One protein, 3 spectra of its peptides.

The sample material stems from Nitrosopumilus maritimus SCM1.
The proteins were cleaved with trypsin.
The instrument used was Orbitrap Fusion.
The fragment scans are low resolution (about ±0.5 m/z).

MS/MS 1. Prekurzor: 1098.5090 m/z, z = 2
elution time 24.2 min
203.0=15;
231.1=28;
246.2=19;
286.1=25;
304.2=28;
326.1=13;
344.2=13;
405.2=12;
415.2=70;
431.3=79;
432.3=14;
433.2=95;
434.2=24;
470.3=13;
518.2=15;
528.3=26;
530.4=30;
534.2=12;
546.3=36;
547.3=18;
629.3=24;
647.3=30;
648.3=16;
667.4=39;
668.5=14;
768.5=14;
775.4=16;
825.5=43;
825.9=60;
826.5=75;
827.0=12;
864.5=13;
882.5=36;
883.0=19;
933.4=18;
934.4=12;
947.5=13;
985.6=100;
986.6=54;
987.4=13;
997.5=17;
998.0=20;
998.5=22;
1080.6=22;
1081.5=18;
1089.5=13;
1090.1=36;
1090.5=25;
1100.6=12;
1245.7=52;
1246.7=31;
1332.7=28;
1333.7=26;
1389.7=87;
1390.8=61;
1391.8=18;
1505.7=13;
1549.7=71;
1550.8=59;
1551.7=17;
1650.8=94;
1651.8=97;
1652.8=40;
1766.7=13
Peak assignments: 246.2 (y2), 431.3 (y4), 530.4 (y5), 667.4 (y6), 768.5 (y7), 825.5 (y8), 985.6 (y9), 1245.7 (y11), 1332.7 (y12), 1389.7 (y13), 1549.7 (y14), 775.4 (y14++), 1650.8 (y15), 825.9 (y15++), 882.5 (y16++), 997.5 (y18++), 203.0 (b2), 304.2 (b3), 433.2 (b4), 546.3 (b5), 647.3 (b6), 864.5 (b8), 286.1 (b3-H2O), 415.2 (b4-H2O), 528.3 (b5-H2O), 629.3 (b6-H2O), 933.4 (b9-H2O), 405.2 (a4), 518.2 (a5), 1080.6 (y10-H2O or b10-H2O), 1089.5 (precursor-H2O++), 432.3 (y4 isotope), 434.2 (b4 isotope), 648.3 (b6 isotope), 668.5 (y6 isotope), 934.4 (b9-H2O isotope), 986.6 (y9 isotope), 1246.7 (y11 isotope), 1333.7 (y12 isotope), 1390.8 (y13 isotope), 1550.8 (y14 isotope), 1651.8 (y15 isotope)
Best hit: SDTEITC(+57.02)GSFIC(+57.02)GTHVGQVK, 0.99

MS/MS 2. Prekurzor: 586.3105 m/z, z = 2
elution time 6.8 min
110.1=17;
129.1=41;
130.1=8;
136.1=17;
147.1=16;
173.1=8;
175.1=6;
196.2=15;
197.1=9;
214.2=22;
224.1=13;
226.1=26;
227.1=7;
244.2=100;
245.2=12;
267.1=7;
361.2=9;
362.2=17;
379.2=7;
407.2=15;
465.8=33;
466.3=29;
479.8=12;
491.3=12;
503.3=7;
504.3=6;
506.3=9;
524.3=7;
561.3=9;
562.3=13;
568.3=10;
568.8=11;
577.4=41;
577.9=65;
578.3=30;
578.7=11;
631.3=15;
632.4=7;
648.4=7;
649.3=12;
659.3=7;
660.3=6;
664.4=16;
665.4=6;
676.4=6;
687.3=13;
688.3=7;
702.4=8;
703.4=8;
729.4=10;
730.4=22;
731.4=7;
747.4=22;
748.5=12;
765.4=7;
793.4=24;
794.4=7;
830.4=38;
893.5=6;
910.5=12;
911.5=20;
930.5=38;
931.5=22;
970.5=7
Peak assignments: 147.1 (y1), 244.2 (y2), 407.2 (y3), 506.3 (y4), 664.4 (y6), 793.4 (y7), 930.5 (y8), 465.8 (y8++), 379.2 (b3), 765.4 (b7), 129.1 (y1-H2O), 226.1 (y2-H2O), 224.1 (b2-H2O), 361.2 (b3-H2O), 362.2 (b3-NH3), 491.3 (b4-NH3), 561.3 (b5-H2O), 562.3 (b5-NH3), 648.4 (b6-H2O), 649.3 (b6-NH3), 747.4 (b7-H2O), 910.5 (b8-H2O), 911.5 (b8-NH3), 214.2 (a2), 577.4 (precursor-H2O++), 110.1 (imm(H)), 136.1 (imm(Y)), 665.4 (y6 isotope), 748.5 (b7-H2O isotope), 794.4 (y7 isotope), 931.5 (y8 isotope)
Best hit: QIHEASVYPK, 0.99

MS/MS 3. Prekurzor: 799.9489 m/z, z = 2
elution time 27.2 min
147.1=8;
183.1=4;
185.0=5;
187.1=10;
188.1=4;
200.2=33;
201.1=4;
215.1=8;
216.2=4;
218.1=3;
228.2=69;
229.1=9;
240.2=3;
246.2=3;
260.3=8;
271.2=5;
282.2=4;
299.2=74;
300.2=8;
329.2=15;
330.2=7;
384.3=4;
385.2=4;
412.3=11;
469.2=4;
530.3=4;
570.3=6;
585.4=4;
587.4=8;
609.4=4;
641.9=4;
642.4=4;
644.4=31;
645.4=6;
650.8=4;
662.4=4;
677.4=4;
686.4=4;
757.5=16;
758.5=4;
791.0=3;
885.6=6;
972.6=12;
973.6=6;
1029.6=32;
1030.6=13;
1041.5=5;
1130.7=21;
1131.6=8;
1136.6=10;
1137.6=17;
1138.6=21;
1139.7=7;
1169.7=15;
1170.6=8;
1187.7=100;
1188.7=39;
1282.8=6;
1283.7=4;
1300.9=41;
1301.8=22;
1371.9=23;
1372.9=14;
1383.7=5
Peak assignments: 147.1 (y1), 260.3 (y2), 530.3 (y5), 587.4 (y6), 644.4 (y7), 757.5 (y8), 885.6 (y9), 972.6 (y10), 1029.6 (y11), 1130.7 (y12), 1187.7 (y13), 1300.9 (y14), 650.8 (y14++), 1371.9 (y15), 228.2 (b2), 299.2 (b3), 412.3 (b4), 469.2 (b5), 1169.7 (y13-H2O), 1282.8 (y14-H2O), 677.4 (y15-H2O++), 282.2 (b3-NH3), 609.4 (b7-H2O), 200.2 (a2), 271.2 (a3), 384.3 (a4), 791.0 (precursor-H2O++), 645.4 (y7 isotope), 758.5 (y8 isotope), 973.6 (y10 isotope), 1030.6 (y11 isotope), 1131.6 (y12 isotope), 1188.7 (y13 isotope), 1301.8 (y14 isotope), 1372.9 (y15 isotope)
Best hit: NLALGTGSQLGGGNVLK, 0.99

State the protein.
LTD domain-containing protein (Nmar_0616, A9A383).

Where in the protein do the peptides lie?
NLALGTGSQLGGGNVLK (417-433), QIHEASVYPK (782-791), SDTEITCGSFICGTHVGQVK (881-900).

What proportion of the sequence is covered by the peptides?
Sequence coverage: 47/1096 residues, 4%.